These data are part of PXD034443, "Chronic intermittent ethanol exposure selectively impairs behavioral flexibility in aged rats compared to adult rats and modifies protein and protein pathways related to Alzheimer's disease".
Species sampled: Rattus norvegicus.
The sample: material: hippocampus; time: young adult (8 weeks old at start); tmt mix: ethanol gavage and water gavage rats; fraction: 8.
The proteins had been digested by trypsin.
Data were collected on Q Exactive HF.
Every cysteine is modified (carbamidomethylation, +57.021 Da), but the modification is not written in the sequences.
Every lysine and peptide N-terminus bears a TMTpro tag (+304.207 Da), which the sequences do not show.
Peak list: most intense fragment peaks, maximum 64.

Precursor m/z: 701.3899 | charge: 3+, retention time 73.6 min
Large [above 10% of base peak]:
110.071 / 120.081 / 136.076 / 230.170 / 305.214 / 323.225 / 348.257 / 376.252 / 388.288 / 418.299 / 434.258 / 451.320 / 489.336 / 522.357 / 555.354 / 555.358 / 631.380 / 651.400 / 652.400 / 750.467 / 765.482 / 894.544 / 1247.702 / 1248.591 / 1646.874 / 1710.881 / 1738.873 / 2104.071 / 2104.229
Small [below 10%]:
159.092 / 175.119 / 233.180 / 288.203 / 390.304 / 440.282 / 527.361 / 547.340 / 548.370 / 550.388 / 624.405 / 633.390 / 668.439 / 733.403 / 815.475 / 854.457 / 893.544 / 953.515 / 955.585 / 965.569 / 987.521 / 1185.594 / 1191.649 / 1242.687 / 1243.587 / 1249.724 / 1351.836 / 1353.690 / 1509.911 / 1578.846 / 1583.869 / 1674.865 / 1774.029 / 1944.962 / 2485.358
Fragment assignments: y1 451.320; y2 522.357; y3 651.400; y4 750.467; b1 376.252; b2 489.336; b3 652.400; b4 765.482; b5 893.544; y3-H2O 633.390; a1 348.257; a3 624.405; immonium Y 136.076; cleaved tag 305.214
Candidate sequences:
* ALYIQANNCVEAK, 99%
Modified residues: only the fixed ones; Chemical formula: C80[13C]14H154N20[15N]4O27S; Theoretical neutral mass: 2101.1487 Da; Mass error: -0.4 ppm; Explained intensity: 39%; Protein: Ras GTPase-activating protein 3 (Rasa3, Q9QYJ2); Position in protein: 654-666; Organism: Rattus norvegicus